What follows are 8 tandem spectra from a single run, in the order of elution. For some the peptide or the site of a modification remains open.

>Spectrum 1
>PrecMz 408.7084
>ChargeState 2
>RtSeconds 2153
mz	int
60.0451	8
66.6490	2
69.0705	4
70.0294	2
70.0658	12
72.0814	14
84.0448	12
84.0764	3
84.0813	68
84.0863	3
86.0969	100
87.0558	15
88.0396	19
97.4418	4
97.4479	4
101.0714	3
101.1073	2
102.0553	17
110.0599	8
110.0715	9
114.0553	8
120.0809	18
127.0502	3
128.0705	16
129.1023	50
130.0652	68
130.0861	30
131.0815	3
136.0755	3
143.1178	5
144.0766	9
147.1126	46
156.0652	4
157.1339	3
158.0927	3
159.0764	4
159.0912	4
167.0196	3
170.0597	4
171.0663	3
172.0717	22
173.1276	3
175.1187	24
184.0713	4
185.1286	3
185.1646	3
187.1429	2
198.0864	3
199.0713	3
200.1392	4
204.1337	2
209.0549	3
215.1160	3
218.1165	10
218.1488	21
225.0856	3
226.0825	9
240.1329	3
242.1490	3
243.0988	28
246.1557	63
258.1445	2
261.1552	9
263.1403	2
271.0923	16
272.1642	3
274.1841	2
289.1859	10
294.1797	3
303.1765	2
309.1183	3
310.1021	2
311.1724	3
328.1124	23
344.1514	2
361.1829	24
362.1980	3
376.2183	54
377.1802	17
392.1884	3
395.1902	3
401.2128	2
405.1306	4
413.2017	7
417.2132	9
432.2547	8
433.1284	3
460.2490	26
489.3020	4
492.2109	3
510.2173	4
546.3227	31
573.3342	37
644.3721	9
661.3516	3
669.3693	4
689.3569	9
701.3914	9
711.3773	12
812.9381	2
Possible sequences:
  [Delta:H(2)C(2)]-EDGISAAK - 0.90
Mass error: -0.3 ppm
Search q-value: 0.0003
Protein's organism: Mus musculus
Order taken from the database: none
Labelled peaks:
60.0451 S immonium
84.0448 E-H2O immonium
84.0813 K-NH3 immonium
86.0969 L/I immonium
88.0396 D immonium
101.1073 K immonium
102.0553 E immonium
128.0705 a1+
129.1023 y1-H2O+
130.0861 y1-NH3+
147.1126 y1+
156.0652 b1+
200.1392 y2-H2O+
218.1488 y2+
240.1329 internal GIS-H2O
243.0988 a2+
258.1445 internal GIS
271.0923 b2+
289.1859 y3+
310.1021 b3-H2O+
328.1124 b3+
376.2183 y4+
489.3020 y5+
510.2173 b5-H2O+
546.3227 y6+
661.3516 y7+

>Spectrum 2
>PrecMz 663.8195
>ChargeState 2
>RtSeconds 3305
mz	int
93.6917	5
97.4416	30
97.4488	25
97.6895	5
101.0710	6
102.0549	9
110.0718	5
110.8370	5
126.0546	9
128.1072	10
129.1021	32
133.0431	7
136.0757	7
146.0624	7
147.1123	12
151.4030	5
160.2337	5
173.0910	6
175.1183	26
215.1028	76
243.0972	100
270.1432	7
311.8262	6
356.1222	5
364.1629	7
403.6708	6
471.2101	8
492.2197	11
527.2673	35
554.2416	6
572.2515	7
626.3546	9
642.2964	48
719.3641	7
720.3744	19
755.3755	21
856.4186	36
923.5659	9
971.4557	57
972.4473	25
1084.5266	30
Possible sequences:
  [Delta:H(2)C(2)]-SELDTIDSQHR - 0.80
  other - 0.20
Labelled peaks:
101.0710 Q immonium
102.0549 E immonium
110.0718 H immonium
175.1183 y1+
215.1028 a2+
243.0972 b2+
471.2101 b4+
527.2673 y4+
554.2416 b5-H2O+
572.2515 b5+
642.2964 y5+
755.3755 y6+
856.4186 y7+
971.4557 y8+
1084.5266 y9+

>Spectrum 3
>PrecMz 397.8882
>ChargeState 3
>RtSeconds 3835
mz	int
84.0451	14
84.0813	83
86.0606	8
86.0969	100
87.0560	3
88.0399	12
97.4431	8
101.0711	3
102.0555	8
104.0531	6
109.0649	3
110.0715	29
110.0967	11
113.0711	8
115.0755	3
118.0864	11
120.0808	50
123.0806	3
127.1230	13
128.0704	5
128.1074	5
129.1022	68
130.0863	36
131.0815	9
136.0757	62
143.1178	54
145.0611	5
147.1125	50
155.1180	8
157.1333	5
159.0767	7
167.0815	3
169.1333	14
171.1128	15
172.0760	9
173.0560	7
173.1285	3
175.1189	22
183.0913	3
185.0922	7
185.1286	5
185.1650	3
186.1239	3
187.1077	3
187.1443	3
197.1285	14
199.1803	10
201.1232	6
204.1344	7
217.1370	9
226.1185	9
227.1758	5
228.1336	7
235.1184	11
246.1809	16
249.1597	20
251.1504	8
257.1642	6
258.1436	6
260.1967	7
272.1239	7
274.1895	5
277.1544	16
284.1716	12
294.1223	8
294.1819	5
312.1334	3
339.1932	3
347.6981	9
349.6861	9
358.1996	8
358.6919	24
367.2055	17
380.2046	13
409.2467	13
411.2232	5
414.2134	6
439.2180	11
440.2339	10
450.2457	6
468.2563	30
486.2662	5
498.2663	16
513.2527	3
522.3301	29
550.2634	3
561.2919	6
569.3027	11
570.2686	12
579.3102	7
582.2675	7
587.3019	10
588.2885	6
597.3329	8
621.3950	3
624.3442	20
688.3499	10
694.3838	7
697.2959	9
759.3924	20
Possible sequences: no confident match

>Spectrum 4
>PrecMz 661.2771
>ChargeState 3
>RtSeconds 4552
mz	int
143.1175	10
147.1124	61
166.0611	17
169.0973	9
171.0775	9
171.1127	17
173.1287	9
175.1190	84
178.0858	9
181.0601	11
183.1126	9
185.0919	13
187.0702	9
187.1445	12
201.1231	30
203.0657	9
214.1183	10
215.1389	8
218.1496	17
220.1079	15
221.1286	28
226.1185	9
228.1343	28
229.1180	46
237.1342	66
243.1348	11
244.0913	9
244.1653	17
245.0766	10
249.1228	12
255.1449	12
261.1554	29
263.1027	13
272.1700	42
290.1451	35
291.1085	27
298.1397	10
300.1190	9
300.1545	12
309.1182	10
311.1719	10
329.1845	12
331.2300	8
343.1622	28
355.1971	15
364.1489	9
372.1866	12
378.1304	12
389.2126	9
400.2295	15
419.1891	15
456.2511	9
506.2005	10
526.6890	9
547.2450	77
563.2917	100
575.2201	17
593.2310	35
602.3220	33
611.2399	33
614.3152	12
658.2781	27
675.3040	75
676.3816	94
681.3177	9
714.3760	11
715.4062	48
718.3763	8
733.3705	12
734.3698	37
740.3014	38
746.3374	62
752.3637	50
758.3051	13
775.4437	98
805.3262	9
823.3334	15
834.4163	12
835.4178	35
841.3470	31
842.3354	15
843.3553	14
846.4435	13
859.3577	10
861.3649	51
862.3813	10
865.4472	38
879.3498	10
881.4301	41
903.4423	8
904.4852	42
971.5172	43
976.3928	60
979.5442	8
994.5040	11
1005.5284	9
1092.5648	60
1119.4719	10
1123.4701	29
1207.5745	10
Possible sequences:
  [Acetyl]-EHSQSFTFDDAQQEDR - 0.80
  other - 0.20
Labelled peaks:
175.1190 y1+
290.1451 y2+
291.1085 b2-H2O+
309.1182 b2+
364.1489 internal TFD
378.1304 internal FDD
419.1891 y3+
506.2005 b4-H2O+
547.2450 y4+
593.2310 b5-H2O+
611.2399 b5+
658.2781 y5-NH3+
675.3040 y5+
740.3014 b6-H2O+
746.3374 y6+
758.3051 b6+
841.3470 b7-H2O+
842.3354 b7-NH3+
843.3553 y7-H2O+
859.3577 b7+
861.3649 y7+
976.3928 y8+
1123.4701 y9+

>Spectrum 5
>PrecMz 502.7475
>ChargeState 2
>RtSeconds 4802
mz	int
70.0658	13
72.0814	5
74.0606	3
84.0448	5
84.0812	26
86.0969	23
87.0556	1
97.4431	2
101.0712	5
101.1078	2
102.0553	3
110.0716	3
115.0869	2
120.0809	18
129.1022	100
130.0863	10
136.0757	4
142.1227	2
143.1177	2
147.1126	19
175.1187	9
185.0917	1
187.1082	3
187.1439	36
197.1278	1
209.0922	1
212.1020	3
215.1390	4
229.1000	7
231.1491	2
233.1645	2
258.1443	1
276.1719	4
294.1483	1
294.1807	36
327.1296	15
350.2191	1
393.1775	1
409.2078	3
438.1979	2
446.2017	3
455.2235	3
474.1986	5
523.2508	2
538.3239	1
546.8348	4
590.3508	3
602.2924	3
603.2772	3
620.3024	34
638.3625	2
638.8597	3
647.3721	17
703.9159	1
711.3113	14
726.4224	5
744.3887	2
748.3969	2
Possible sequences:
  C[Pyro-carbamidomethyl]IKPNDFK - 0.75
  other - 0.25
Labelled peaks:
70.0658 P immonium
84.0812 K-NH3 immonium
86.0969 L/I immonium
87.0556 N immonium
101.1078 K immonium
120.0809 F immonium
129.1022 y1-H2O+
130.0863 y1-NH3+
147.1126 y1+
229.1000 a2+
276.1719 y2-H2O+
294.1807 y2+
327.1296 internal PND
409.2078 y3+
455.2235 internal KPND
474.1986 internal PNDF
523.2508 y4+
602.2924 y5-H2O+
603.2772 y5-NH3+
620.3024 y5+
711.3113 b6+
748.3969 y6+

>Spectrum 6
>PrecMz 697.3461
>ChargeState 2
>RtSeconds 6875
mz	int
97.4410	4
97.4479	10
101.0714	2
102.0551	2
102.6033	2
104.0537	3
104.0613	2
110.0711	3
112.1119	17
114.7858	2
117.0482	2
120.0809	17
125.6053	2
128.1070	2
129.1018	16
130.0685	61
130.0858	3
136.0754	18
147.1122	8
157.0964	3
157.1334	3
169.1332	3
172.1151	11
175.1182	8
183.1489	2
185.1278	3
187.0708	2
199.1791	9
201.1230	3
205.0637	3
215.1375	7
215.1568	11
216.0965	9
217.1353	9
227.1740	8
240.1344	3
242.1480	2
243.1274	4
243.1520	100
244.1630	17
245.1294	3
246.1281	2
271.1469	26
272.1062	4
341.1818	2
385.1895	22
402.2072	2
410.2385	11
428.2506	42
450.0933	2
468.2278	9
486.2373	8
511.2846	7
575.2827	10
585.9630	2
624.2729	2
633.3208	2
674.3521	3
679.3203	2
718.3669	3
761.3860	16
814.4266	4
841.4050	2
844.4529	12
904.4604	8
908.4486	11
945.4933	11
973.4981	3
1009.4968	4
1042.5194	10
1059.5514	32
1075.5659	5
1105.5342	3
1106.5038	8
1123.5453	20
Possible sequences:
  [Delta:H(2)C(2)]-IMNTFSVM[Oxidation]PSPK - 0.85
  other - 0.15
Mass error: -0.4 ppm
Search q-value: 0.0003
Order taken from the database: I1-M2, P9-S10
Labelled peaks:
104.0537 M immonium
112.1119 a1+
120.0809 F immonium
129.1018 y1-H2O+
130.0858 y1-NH3+
147.1122 y1+
216.0965 internal NT
243.1520 a2+
244.1630 y2+
271.1469 b2+
385.1895 b3+
410.2385 y4-H2O+
428.2506 y4+
468.2278 b4-H2O+
486.2373 b4+
511.2846 y5-CH4SO+
575.2827 y5+
674.3521 y6+
761.3860 y7+
844.4529 y8-CH4SO+
908.4486 y8+
1009.4968 y9+
1059.5514 y10-CH4SO+
1105.5342 y10-H2O+
1106.5038 y10-NH3+
1123.5453 y10+

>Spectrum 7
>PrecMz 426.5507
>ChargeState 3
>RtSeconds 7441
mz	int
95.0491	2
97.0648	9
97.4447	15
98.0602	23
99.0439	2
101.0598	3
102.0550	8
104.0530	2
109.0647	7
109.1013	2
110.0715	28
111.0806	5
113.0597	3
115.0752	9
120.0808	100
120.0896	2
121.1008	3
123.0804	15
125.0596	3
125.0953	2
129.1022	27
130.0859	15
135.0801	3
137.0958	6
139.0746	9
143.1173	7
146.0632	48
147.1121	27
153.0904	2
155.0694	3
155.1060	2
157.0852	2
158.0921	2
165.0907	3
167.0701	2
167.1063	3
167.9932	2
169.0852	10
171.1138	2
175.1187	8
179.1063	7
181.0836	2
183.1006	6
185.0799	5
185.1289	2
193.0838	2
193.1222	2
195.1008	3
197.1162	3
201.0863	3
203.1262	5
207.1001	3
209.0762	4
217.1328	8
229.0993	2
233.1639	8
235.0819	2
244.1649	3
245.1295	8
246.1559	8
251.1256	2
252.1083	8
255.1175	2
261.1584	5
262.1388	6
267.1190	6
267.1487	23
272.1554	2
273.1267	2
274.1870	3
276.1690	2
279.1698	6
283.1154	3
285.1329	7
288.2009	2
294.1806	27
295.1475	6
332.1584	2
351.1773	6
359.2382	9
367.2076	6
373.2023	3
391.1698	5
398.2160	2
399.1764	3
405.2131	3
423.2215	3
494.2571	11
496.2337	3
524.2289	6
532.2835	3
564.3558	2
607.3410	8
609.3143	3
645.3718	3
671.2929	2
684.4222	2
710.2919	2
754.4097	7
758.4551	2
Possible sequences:
  [Delta:H(2)C(2)]-M[Oxidation]VNHFIAEFK - 0.85
  other - 0.15
Mass error: +2.2 ppm
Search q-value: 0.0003
Protein's organism: Mus musculus
Order taken from the database: M1-V2, N3-H4
Labelled peaks:
102.0550 E immonium
104.0530 M immonium
110.0715 H immonium
120.0808 F immonium
129.1022 y1-H2O+
130.0859 y1-NH3+
146.0632 a1+
147.1121 y1+
185.1289 internal IA
201.0863 internal AE
233.1639 internal FI-CO
245.1295 a2+
252.1083 internal NH
255.1175 b2-H2O+
261.1584 internal FI
273.1267 b2+
276.1690 y2-H2O+
285.1329 internal HF
294.1806 y2+
351.1773 internal VNH
398.2160 internal HFI
399.1764 internal NHF
405.2131 y3-H2O+
423.2215 y3+
494.2571 y4+
496.2337 a4+
524.2289 b4+
607.3410 y5+
671.2929 b5+
754.4097 y6+

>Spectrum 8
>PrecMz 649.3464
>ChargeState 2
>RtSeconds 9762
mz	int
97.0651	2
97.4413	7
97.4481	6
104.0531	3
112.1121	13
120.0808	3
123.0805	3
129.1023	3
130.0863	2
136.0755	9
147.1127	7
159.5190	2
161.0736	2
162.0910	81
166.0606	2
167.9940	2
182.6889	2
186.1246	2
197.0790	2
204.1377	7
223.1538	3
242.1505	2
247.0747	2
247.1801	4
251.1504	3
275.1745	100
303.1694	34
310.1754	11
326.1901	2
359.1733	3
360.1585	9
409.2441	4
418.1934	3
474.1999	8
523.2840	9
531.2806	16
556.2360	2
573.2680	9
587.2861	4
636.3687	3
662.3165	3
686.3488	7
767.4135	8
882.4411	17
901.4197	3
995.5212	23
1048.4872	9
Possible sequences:
  [Delta:H(2)C(2)]-IYLDMLNVYK - 0.90
Mass error: -0.4 ppm
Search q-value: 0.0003
Protein's organism: Mus musculus
Order taken from the database: I1-Y2
Labelled peaks:
104.0531 M immonium
112.1121 a1+
129.1023 y1-H2O+
130.0863 y1-NH3+
136.0755 Y immonium
147.1127 y1+
247.0747 internal DM
275.1745 a2+
303.1694 b2+
310.1754 y2+
359.1733 internal MLN
360.1585 internal LDM
409.2441 y3+
474.1999 internal DMLN
523.2840 y4+
531.2806 b4+
636.3687 y5+
662.3165 b5+
767.4135 y6+
882.4411 y7+
995.5212 y8+

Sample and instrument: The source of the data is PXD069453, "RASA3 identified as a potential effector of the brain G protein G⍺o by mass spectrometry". In terms of species, the sample is from Mus musculus. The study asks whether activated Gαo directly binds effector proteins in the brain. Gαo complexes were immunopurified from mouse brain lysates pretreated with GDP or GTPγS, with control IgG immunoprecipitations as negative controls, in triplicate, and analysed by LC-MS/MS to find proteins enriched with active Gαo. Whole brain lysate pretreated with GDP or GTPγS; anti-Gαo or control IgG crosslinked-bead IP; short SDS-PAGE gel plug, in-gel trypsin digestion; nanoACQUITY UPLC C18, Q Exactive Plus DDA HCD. Experimental condition: material: whole brain lysate immunoprecipitate; treatment: anti-Gαo IP, GDP; dose: 100 µM nucleotide; extract: gel plug in-gel tryptic digest. The proteins underwent trypsin digestion. The instrument in this experiment was Q Exactive Plus; ions were fragmented by HCD.